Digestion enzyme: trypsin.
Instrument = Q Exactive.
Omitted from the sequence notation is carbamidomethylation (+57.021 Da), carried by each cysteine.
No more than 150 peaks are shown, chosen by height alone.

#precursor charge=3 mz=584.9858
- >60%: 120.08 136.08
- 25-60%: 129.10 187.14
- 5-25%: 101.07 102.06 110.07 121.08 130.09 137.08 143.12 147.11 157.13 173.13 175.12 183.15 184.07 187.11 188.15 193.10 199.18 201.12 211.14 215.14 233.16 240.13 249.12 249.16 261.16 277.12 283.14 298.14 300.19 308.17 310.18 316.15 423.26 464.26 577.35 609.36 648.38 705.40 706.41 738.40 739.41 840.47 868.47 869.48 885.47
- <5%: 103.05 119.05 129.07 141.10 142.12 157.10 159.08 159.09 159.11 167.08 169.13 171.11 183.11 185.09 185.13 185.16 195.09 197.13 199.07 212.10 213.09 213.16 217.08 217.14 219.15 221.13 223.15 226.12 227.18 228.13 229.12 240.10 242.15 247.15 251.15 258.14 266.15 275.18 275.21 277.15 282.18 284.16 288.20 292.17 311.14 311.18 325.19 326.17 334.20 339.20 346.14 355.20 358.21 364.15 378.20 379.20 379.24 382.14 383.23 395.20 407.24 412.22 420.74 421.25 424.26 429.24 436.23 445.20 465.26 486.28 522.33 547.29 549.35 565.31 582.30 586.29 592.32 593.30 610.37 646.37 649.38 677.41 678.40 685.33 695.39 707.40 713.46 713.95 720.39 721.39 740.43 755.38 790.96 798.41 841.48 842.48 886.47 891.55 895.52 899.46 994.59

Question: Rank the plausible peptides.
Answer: GVIHGLAGYFESVLYK
Assignment confidence: 99%

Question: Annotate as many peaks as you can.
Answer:
  120.08 imm. F
  136.08 imm. Y
  129.10 a2
  310.18 y2
  110.07 imm. H
  147.11 y1
  705.40 b8
  609.36 y5
  738.40 y6
  130.09 y1-NH3
  868.47 b9
  423.26 y3
  101.07 int AG-CO
  249.12 int FE-CO
  885.47 y7
  464.26 b5
  706.41 b8 iso1
  102.06 imm. E
  648.38 b7
  577.35 b6
  298.14 int ESV-H2O
  121.08 imm. F iso1
  840.47 a9
  143.12 int GL-CO
  187.11 int SV
  316.15 int ESV
  157.13 int LA-CO
  283.14 int YF-CO
  739.41 y6 iso1
  277.12 int FE
  300.19 int SVL
  137.08 imm. Y iso1
  249.16 int LY-CO
  308.17 int IHG
  251.15 int IH
  720.39 y6-H2O
  185.16 int VI-CO
  407.24 b4
  677.41 a8
  346.14 int FES-H2O
  129.07 int AG
  610.37 y5 iso1
  311.18 y2 iso1
  886.47 y7 iso1
  159.11 int SV-CO
  311.14 int YF
  522.33 y4
  157.10 b2
  364.15 int FES
  841.48 a9 iso1
  292.17 y2-H2O
  171.11 int GL
  282.18 int SVL-H2O
  199.07 int ES-H2O
  185.13 int LA
  277.15 int LY
  213.16 int VI
  217.08 int ES
  429.24 int ESVL
  379.24 a4
  721.39 y6-H2O iso1
  465.26 b5 iso1
  424.26 y3 iso1
  842.48 a9 iso2
  242.15 int GLA
  223.15 int IH-CO

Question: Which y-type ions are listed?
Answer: y1, y2, y3, y4, y5, y6 and y7.

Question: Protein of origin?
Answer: Protein arginine N-methyltransferase (pp-2, V5INM3), residues 687 to 702.